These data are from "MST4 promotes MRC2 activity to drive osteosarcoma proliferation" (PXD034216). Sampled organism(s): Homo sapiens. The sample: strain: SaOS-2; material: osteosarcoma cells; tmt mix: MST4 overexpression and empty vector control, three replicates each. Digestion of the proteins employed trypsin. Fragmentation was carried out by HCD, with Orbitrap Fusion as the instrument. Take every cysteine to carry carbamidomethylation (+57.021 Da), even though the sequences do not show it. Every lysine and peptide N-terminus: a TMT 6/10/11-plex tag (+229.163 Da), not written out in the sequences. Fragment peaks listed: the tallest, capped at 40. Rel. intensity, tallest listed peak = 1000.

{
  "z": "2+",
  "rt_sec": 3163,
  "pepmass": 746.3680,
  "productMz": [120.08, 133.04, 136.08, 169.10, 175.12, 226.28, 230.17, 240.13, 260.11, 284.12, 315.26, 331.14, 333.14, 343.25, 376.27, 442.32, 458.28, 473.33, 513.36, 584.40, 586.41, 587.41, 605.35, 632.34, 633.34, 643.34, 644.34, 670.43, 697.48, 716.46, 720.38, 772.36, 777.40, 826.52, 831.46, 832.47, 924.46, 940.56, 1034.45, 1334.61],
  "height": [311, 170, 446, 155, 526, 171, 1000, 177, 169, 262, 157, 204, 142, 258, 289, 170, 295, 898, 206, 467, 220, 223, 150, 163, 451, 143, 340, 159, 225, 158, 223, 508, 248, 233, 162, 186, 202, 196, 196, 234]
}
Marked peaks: 175.12 = y1 +R; 772.36 = y6; 1034.45 = y8 +FN(+0.98); 343.25 = b1 +L; 458.28 = b2 +D; 605.35 = b3 +F; 720.38 = b4 +N(+0.98); 777.40 = b5 +G; 924.46 = b6 +F; 315.26 = a1; 120.08 = immonium F; 136.08 = immonium Y; 230.17 = tag ion
Proposed peptide: LDFN(+0.98)GFYTER (confidence 0.99)
Chemical formula: C66[13C]4H99N14[15N]O21
Monoisotopic mass: 1490.7244 Da
Matched intensity: 41%
Backbone bonds with an ion: 7 of 9
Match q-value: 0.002
Source protein: Gamma-tubulin complex component 2 (TUBGCP2, Q9BSJ2)
Taxon: Homo sapiens
Residues the ladder does not order: Y7-E9